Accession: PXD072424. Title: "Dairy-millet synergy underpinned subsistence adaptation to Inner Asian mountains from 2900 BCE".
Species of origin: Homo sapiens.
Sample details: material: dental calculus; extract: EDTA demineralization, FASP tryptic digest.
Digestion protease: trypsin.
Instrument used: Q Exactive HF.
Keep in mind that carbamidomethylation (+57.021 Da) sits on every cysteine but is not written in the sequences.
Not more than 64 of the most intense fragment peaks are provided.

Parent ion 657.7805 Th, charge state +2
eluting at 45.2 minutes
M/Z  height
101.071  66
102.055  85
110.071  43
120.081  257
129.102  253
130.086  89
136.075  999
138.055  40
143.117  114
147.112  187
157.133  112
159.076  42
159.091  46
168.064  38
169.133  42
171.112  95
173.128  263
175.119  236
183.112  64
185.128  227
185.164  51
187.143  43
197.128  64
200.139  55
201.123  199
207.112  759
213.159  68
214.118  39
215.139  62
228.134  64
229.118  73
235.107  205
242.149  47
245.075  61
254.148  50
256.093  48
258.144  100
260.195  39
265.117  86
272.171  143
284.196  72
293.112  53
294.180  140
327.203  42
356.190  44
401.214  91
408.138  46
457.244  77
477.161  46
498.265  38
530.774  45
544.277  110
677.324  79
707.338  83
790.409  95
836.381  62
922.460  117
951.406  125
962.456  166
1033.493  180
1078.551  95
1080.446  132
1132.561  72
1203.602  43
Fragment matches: 136.075: imm. Y, 207.112: a2, 120.081: imm. F, 129.102: y1-H2O, 235.107: b2, 147.112: y1, 294.180: y2, 1080.446: y8, 951.406: y7, 544.277: y4, 130.086: y1-NH3, 265.117: YE-CO internal, 102.055: imm. E, 707.338: y5, 457.244: y3, 836.381: y6, 245.075: ED internal, 293.112: YE internal, 408.138: YED internal
Best hit: AYEDEYSYFK
Confidence in the match: 0.99
Alternatives: none in contention
Modified residues: none; Formula: C62H79N11O21; Calculated mass: 1313.5452 Da; Matched intensity: 50%; Organism: Homo sapiens